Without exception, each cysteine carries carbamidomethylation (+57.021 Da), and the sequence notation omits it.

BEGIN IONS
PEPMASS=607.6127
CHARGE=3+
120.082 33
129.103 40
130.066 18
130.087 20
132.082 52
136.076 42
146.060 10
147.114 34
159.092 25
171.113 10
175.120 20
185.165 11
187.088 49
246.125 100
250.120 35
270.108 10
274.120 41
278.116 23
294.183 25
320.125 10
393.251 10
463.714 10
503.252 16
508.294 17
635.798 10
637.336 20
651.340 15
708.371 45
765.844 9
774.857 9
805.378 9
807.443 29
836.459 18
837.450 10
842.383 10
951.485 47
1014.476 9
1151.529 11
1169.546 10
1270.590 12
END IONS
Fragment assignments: 147.114 y1; 294.183 y2; 393.251 y3; 651.340 y5; 836.459 y7; 951.485 y8; 1169.546 y9; 1270.590 y10; 635.798 y10++; 274.120 b2; 129.103 y1-H2O; 130.087 y1-NH3; 1151.529 y9-H2O; 765.844 y12-NH3++; 246.125 a2; 250.120 int. NY-CO; 278.116 int. NY; 320.125 int. TW[+31.9898]; 120.082 F immonium; 136.076 Y immonium; 159.092 W immonium
Best hit: SWNYTW[+31.9898]DGKEEVFK - 90%
Formula: C84H113N19O27 | Monoisotopic mass: 1819.8053 Da | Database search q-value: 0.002 | Protein match: Bet v I/Major latex protein domain-containing protein (At4g23680, A0A178V4S8) | Protein's organism: Arabidopsis thaliana

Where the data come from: Organism of origin: Arabidopsis thaliana. Experimental condition: strain: Col-0; genotype: wild type; material: seedlings (cotyledons); treatment: lincomycin; time: 6 days after sowing; extract: soluble protein fraction. Cleavage enzyme: trypsin. Instrument for these spectra: Q Exactive.